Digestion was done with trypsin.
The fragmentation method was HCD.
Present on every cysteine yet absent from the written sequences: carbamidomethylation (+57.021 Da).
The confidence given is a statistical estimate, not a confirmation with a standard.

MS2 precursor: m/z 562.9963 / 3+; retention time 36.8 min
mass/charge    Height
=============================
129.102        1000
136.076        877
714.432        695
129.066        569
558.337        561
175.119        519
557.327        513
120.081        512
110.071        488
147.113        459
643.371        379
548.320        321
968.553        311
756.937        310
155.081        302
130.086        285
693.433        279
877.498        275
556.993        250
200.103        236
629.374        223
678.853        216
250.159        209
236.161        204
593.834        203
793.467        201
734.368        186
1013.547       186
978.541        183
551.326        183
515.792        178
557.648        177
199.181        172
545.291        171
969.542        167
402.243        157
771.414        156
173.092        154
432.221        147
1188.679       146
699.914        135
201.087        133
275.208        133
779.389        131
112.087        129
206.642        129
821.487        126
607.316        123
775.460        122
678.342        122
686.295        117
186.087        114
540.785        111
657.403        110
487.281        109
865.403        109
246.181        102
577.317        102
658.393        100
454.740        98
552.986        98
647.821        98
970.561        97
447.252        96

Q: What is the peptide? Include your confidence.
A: {"VRRSPLTYGVGVLNR": "high, 99%"}

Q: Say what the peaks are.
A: 175.119 -> y1 | 402.243 -> y3 | 558.337 -> y5 | 657.403 -> y6 | 714.432 -> y7 | 877.498 -> y8 | 978.541 -> y9 | 1188.679 -> y11 | 206.642 -> b3^2 | 250.159 -> b4^2 | 487.281 -> b8^2 | 515.792 -> b9^2 | 593.834 -> b11^2 | 643.371 -> b12^2 | 699.914 -> b13^2 | 756.937 -> b14^2 | 120.081 -> b2-17^2 | 793.467 -> b7-17 | 1013.547 -> b9-17 | 556.993 -> parent-18^3 | 557.327 -> parent-17^3 | 112.087 -> imm R-17 | 136.076 -> imm Y
Further peaks fit a co-eluting peptide: AGAESDGQFQFTGIKK [z=3] - 129.066 -> b2 | 147.113 -> y1 | 200.103 -> b3 | 275.208 -> y2 | 693.433 -> y6 | 821.487 -> y7 | 968.553 -> y8